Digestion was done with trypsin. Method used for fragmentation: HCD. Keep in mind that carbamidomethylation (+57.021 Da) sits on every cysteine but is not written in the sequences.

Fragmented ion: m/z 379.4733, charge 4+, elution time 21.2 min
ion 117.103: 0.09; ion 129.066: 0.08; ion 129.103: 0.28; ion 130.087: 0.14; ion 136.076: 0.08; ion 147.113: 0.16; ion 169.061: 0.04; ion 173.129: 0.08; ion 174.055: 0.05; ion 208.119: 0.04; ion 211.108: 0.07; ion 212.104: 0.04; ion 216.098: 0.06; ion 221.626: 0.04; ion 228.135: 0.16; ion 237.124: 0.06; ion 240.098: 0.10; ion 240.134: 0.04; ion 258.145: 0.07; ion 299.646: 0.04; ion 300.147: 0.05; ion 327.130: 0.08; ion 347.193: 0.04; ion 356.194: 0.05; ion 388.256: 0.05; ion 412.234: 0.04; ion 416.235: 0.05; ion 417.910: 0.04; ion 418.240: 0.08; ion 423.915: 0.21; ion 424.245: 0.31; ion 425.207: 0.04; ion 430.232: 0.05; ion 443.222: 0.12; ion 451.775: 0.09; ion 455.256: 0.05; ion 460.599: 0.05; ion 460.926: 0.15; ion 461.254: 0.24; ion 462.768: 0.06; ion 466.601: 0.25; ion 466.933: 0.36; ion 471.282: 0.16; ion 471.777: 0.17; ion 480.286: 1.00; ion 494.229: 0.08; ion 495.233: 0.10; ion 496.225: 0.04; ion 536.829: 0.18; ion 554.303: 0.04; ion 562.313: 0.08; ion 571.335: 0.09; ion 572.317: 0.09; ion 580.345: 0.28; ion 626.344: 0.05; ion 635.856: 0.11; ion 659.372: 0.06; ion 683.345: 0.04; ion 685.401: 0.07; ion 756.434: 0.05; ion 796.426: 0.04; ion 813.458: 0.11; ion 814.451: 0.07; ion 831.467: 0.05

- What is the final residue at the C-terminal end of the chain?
  Lysine (K).

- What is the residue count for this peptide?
  Peptide length = 13 residues.

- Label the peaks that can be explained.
  147.113 [y1+]; 388.256 [y3+]; 451.775 [y7++]; 480.286 [y8++]; 536.829 [y9++]; 580.345 [y10++]; 228.135 [b2+]; 356.194 [b3+]; 443.222 [b4+]; 129.103 [y1-H2O+]; 130.087 [y1-NH3+]; 258.145 [y2-NH3+]; 471.282 [y8-H2O++]; 471.777 [y8-NH3++]; 571.335 [y10-H2O++]; 635.856 [y11-NH3++]; 211.108 [b2-NH3+]; 216.098 [internal-QS]

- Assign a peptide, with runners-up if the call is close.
  VQQSLGTRKELQK
Confidence: confident

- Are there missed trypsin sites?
  The chain stayed uncut after R8 and K9, which makes 2.